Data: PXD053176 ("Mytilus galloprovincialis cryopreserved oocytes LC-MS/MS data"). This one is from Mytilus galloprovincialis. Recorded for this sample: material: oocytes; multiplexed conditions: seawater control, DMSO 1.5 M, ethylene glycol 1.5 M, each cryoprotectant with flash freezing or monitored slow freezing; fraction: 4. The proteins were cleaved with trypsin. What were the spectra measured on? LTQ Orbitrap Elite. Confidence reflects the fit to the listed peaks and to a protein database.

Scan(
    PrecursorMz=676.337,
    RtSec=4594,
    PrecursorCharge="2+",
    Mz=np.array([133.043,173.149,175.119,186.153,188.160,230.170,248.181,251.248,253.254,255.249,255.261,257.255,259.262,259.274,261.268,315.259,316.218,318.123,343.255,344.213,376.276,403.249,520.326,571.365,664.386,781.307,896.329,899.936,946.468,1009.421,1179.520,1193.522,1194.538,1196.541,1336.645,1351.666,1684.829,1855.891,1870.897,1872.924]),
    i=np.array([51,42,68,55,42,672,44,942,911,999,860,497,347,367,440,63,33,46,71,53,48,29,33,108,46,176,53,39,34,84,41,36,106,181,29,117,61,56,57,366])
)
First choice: [+229.1629]-ILDC[+57.0215]QSAC[+57.0215]R
Chance of being right: 0.85
Not ruled out: anything else [0.15]
Molecular formula: C51[13C]4H95N16[15N]O18S2 | Intensity explained: 18% | Backbone bonds with an ion: 4 of 8 | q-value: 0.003 | Organism: Mytilus galloprovincialis | Precursor neutral mass: 1350.659 Da | Cleavage: one end was not made by the enzyme
Annotation: 175.119 is y1, 781.307 is y6, 896.329 is y7, 1009.421 is y8, 343.255 is b1, 571.365 is b3, 318.123 is y2-17, 315.259 is a1, 1351.666 is parent, 133.043 is imm. C(cam), 230.170 is cleaved tag